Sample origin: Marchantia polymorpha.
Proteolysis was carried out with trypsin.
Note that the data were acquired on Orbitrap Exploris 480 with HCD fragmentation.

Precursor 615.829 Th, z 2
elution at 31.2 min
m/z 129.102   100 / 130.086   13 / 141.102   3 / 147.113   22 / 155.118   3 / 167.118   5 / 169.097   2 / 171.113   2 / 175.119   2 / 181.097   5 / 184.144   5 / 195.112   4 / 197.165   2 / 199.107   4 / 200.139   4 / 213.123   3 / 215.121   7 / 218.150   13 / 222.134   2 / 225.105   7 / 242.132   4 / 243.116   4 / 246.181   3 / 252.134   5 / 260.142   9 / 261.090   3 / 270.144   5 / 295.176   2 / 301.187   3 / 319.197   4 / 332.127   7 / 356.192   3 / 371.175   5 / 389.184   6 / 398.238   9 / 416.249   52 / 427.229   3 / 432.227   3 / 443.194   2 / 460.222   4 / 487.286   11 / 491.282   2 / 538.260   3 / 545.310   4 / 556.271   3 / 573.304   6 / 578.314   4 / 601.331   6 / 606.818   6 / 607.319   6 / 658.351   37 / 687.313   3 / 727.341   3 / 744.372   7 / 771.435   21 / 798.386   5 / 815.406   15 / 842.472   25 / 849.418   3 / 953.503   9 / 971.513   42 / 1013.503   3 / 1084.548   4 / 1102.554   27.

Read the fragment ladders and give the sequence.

Since the precursor at m/z 615.829 has charge 2+, its neutral mass is 1229.643 Da.

Series: y; read from: C-terminus; start: water plus a proton (19.018):
y1 147.113: +128.095 = K
y2 218.150: +71.037 = A
y3 319.197: +101.047 = T
y4 416.249: +97.052 = P
y5 487.286: +71.037 = A
y6 601.331: +114.045 = N
y7 658.351: +57.020 = G
y8 771.435: +113.084 = L/I
y9 842.472: +71.037 = A
y10 971.513: +129.041 = E
y11 1102.554: +131.041 = M
Whole peptide (MH+) minus the last y ion: 128.10 = K

b series, read from the N-terminus, starting from a proton (1.007):
b2 260.142: +259.135 = a gap (could be K + M, in either order)
b3 389.184: +129.042 = E
b4 460.222: +71.038 = A
b5 573.304: +113.082 = L/I
b7 744.372: +171.068 = a gap (could be G + N, in either order)
b8 815.406: +71.034 = A
b10 1013.503: +198.097 = a gap (could be P + T, in either order)
b11 1084.548: +71.045 = A
From the last b ion to the whole peptide (MH+, less water): 128.09 = K

Peptide: KMEALGNAPTAK | calculated mass: 1229.644 Da. The ladders do not distinguish L from I.

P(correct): 0.99
Ion assignments: 147.113 [y1], 218.150 [y2], 319.197 [y3], 416.249 [y4], 487.286 [y5], 601.331 [y6], 658.351 [y7], 771.435 [y8], 842.472 [y9], 971.513 [y10], 1102.554 [y11], 260.142 [b2], 389.184 [b3], 460.222 [b4], 573.304 [b5], 744.372 [b7], 815.406 [b8], 1013.503 [b10], 1084.548 [b11], 129.102 [y1-H2O], 130.086 [y1-NH3], 200.139 [y2-H2O], 301.187 [y3-H2O], 398.238 [y4-H2O], 953.503 [y10-H2O], 242.132 [b2-H2O], 243.116 [b2-NH3], 371.175 [b3-H2O], 443.194 [b4-NH3], 727.341 [b7-NH3], 798.386 [b8-NH3], 432.227 [a4], 545.310 [a5], 606.818 [parent-H2O 2+], 607.319 [parent-NH3 2+], 141.102 [internal AP-CO], 169.097 [internal AP], 171.113 [internal LG], 181.097 [internal PT-H2O], 199.107 [internal PT], 252.134 [internal APT-H2O], 261.090 [internal ME], 270.144 [internal APT], 332.127 [internal MEA], 356.192 [internal ALGN]